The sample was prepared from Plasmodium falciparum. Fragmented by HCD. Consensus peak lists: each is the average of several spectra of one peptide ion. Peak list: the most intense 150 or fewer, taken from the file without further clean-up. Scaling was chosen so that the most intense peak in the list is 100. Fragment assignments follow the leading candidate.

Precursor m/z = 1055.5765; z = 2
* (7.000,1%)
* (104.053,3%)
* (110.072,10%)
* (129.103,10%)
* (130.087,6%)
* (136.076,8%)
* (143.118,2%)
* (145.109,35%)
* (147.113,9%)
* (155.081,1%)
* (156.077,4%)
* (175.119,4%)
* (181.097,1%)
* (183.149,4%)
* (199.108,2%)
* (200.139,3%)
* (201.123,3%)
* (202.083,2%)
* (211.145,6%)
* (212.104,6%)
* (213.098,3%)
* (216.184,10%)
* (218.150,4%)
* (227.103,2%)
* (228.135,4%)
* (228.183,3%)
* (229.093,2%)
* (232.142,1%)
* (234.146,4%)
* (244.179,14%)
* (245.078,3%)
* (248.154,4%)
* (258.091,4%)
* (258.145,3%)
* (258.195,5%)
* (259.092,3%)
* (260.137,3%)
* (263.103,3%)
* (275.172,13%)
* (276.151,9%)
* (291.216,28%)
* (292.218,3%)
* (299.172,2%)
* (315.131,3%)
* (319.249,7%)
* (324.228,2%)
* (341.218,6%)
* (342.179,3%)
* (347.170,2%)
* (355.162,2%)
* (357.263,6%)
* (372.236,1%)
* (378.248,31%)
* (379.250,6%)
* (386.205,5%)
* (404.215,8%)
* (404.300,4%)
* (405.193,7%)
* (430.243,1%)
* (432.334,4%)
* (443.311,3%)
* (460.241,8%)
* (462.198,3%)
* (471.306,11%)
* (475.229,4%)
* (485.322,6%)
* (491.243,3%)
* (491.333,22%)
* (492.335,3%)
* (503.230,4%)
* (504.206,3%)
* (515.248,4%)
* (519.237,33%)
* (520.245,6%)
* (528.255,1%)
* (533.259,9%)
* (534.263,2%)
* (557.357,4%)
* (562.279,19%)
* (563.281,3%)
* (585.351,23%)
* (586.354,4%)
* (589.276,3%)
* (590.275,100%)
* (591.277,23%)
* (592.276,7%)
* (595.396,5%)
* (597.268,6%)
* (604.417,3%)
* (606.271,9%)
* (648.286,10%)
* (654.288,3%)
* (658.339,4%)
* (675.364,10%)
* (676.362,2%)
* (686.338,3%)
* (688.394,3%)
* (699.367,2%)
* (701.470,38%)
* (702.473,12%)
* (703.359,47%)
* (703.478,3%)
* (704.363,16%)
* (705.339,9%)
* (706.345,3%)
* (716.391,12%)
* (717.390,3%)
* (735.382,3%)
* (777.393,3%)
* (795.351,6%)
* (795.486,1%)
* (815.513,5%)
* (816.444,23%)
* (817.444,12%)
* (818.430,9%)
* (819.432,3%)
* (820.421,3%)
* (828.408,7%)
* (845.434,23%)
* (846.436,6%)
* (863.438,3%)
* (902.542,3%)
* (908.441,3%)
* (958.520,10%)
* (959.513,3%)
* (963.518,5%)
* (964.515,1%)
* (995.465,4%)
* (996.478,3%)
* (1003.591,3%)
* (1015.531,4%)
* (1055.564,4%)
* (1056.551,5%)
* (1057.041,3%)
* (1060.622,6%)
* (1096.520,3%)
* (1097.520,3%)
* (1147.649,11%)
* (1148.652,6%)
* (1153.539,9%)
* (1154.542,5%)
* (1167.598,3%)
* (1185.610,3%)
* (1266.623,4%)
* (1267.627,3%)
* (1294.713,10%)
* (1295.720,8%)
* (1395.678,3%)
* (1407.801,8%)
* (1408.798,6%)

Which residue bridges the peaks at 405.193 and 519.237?
The two peaks differ by 114.044; this matches asparagine (N), residue mass 114.043.

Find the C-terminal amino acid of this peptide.
K = lysine.

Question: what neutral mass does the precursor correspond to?
With 1.00728 as the proton mass, (m/z − 1.00728) × 2 = 2109.138 Da.

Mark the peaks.
y1 291.216; y2 378.248; y3 491.333; y4 604.417; y5 701.470; y6 815.513; y7 902.542; y8 1003.591; y9 1060.622; y10 1147.649; y11 1294.713; y12 1407.801; b1 276.151; b2 405.193; b3 519.237; b4 590.275; b5 703.359; b6 816.444; b7 963.518; b5-NH3 686.338; a1 248.154; a3 491.243; a4 562.279; a5 675.364; int(PL-CO) 183.149; int(LS) 201.123; int(SN) 202.083; int(PL) 211.145; int(NP) 212.104; int(NAI) 299.172; int(ENA) 315.131; int(PLL) 324.228; imm. M 104.053; cleaved tag 145.109; y1 iso1 292.218; y2 iso1 379.250; y3 iso1 492.335; b3 iso1 520.245; a4 iso1 563.281; b4 iso1 591.277; b4 iso2 592.276; a5 iso1 676.362; y5 iso1 702.473; y5 iso2 703.478; b5 iso1 704.363; b6 iso1 817.444; b7 iso1 964.515; y10 iso1 1148.652; y11 iso1 1295.720; y12 iso1 1408.798

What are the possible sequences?
- (+144.10)-MENAILFSGTSNPLLSK(+144.10) [almost certain]

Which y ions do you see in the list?
y1, y2, y3, y4, y5, y6, y7, y8, y9, y10, y11 and y12.